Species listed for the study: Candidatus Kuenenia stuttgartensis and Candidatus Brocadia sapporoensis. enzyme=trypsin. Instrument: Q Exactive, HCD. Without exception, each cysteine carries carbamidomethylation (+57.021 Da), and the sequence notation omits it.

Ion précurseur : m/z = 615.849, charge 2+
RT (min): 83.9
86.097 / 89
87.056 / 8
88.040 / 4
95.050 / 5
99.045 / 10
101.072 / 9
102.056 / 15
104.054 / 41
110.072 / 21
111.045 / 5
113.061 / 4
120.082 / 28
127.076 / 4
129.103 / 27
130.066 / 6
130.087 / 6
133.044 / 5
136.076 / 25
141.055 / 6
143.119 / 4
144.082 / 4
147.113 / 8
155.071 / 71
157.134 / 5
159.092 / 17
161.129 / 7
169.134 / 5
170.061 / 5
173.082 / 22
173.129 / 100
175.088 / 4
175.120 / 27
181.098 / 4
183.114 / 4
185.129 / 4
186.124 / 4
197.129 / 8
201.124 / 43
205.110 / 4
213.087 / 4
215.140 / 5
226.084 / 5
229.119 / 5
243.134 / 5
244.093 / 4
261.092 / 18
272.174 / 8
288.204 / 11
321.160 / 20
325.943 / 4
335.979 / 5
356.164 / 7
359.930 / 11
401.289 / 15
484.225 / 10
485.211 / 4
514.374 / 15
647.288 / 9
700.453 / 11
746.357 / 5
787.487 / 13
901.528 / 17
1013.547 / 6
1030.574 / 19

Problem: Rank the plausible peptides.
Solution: SLENSWIILR
How sure: secure

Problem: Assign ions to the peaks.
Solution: L/I immonium (86.097), N immonium (87.056), E immonium (102.056), W immonium (159.092), a2+ (173.129), y1+ (175.120), b2-H2O+ (183.114), b2+ (201.124), int(LE-CO) (215.140), int(EN-H2O) (226.084), int(LE) (243.134), int(EN) (244.093), y2+ (288.204), y3+ (401.289), y4+ (514.374), y5+ (700.453), y6+ (787.487), y7+ (901.528), y8-NH3+ (1013.547), y8+ (1030.574)

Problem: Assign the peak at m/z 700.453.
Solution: The signal at m/z 700.453 corresponds to y5+, namely the last 5 residues (WIILR), charge 1+.

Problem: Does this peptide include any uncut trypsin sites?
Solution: Missed sites: 0.

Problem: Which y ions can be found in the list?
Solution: y1, y2, y3, y4, y5, y6, y7 and y8.

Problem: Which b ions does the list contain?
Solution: b2.